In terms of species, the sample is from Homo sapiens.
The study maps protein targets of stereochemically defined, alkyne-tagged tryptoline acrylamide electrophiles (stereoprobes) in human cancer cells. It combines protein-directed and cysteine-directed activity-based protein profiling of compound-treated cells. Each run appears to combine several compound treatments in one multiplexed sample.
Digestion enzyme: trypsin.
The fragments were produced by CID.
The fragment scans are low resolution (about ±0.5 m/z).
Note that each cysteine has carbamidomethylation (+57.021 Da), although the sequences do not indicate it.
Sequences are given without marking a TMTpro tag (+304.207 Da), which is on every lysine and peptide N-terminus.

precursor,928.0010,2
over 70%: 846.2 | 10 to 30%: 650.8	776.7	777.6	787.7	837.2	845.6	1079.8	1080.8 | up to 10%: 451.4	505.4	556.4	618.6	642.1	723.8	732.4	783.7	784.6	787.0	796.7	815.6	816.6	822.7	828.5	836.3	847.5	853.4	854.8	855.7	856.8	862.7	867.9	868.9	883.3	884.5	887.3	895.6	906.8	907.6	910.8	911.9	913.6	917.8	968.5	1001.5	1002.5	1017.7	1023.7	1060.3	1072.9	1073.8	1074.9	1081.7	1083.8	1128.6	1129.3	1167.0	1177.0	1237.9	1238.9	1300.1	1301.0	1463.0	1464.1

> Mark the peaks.
556.4 is y4+; 783.7 is y6+; 854.8 is y7+; 1079.8 is y10+; 1237.9 is y12+; 505.4 is b2+; 618.6 is b3+; 776.7 is b5+; 1072.9 is b9+; 1300.1 is b11+; 1463.0 is b12+; 855.7 is b6-H2O+; 845.6 is a6+; 777.6 is b5+ isotope

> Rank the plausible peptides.
EALGTPGAANLYQVF, secure

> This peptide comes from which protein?
Proto-oncogene vav (VAV1, P15498), residues 256 to 270.